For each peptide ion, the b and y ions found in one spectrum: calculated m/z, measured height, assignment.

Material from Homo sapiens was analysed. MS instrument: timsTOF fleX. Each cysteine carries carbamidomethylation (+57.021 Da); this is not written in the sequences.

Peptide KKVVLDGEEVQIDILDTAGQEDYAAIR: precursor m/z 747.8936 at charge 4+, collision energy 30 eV
359.240 : 71% y3
430.277 : 69% y4
455.334 : 100% b4
593.341 : 24% y5
613.343 : 65% b11^2
708.367 : 87% y6
837.410 : 63% y7
840.483 : 87% b15^2
965.469 : 31% y8
984.038 : 79% b18^2
998.552 : 43% b9
1012.549 : 74% b19^2
1076.578 : 44% b20^2
1309.602 : 68% y12

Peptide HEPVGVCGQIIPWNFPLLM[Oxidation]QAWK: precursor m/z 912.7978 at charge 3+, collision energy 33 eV
333.192 : 34% y2
463.230 : 37% b4
482.719 : 8% b9^2
501.776 : 22% y8^2
520.251 : 46% b5
532.288 : 39% y4
539.261 : 62% b10^2
575.310 : 6% y9^2
595.803 : 70% b11^2
619.320 : 34% b6
632.331 : 17% y10^2
644.329 : 54% b12^2
679.323 : 52% y5
737.369 : 63% b13^2
773.897 : 100% y12^2
779.350 : 32% b7
792.407 : 21% y6
794.390 : 59% b14^2
830.439 : 45% y13^2
867.925 : 33% b15^2
905.491 : 24% y7
916.451 : 15% b16^2
964.431 : 65% b9
972.993 : 53% b17^2
979.521 : 27% y16^2
1002.544 : 34% y8
1059.537 : 39% y17^2
1077.515 : 43% b10
1103.053 : 22% b19^2
1149.613 : 28% y9
1190.599 : 72% b11
1202.601 : 29% b21^2
1263.655 : 13% y10
1287.651 : 14% b12
1295.640 : 13% b22^2
1546.787 : 19% y12

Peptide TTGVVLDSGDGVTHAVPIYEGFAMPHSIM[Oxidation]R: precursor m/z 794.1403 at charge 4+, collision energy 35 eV
260.124 : 65% b3
330.168 : 50% y5^2
359.193 : 45% b4
378.695 : 74% y6^2
444.215 : 81% y7^2
458.261 : 53% b5
522.270 : 34% y4
553.268 : 42% y9^2
571.345 : 8% b6
581.778 : 72% y10^2
646.300 : 86% y11^2
659.329 : 41% y5
686.372 : 40% b7
705.847 : 65% b15^2
727.831 : 40% y12^2
755.381 : 40% b16^2
756.382 : 100% y6
773.404 : 55% b8
832.900 : 51% y14^2
860.449 : 32% b18^2
882.434 : 49% y15^2
887.423 : 56% y7
917.953 : 57% y16^2
941.981 : 36% b19^2
958.460 : 46% y8
1035.013 : 37% b21^2
1037.006 : 51% y18^2
1086.540 : 10% y19^2
1105.528 : 32% y9
1115.051 : 34% y20^2
1201.075 : 44% y22^2
1209.586 : 18% b24^2
1244.591 : 56% y23^2